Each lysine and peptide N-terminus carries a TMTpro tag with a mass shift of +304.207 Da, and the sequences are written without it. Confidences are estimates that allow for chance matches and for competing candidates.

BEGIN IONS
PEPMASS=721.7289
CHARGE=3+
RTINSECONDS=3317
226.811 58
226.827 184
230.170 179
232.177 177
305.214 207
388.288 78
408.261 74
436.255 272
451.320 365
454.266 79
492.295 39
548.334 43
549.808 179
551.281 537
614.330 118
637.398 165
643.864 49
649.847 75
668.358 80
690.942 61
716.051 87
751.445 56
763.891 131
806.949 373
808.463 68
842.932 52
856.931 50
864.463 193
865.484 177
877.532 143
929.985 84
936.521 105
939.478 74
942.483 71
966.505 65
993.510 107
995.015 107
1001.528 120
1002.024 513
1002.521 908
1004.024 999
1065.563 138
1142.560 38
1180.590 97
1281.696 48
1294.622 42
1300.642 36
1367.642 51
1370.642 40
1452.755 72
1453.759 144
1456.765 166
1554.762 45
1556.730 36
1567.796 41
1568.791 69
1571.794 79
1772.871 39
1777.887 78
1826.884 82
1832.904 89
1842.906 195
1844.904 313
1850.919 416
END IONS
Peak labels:
mz,ion
451.320,y1
637.398,y2
751.445,y3
808.463,y4
865.484,y5
936.521,y6
1065.563,y7
1180.590,y8
806.949,y9 2+
864.463,y10 2+
436.255,b1
551.281,b2
492.295,b3 2+
549.808,b4 2+
614.330,b5 2+
649.847,b6 2+
763.891,b9 2+
856.931,b10 2+
408.261,a1
716.051,precursor-NH3 3+
305.214,intact tag
Putative peptide: MN(deam)KDEAGGNWK
Conf.: 0.99
Mods: deamidation on N2; Elemental formula: C76[13C]21H154N18[15N]6O28S; Error: +1.7 ppm; Explained intensity: 36%; Precursor neutral mass: 2162.165 Da; Order not shown by the fragments: none

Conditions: Peptides were generated by digestion with trypsin. Acquisition instrument: Orbitrap Fusion Lumos.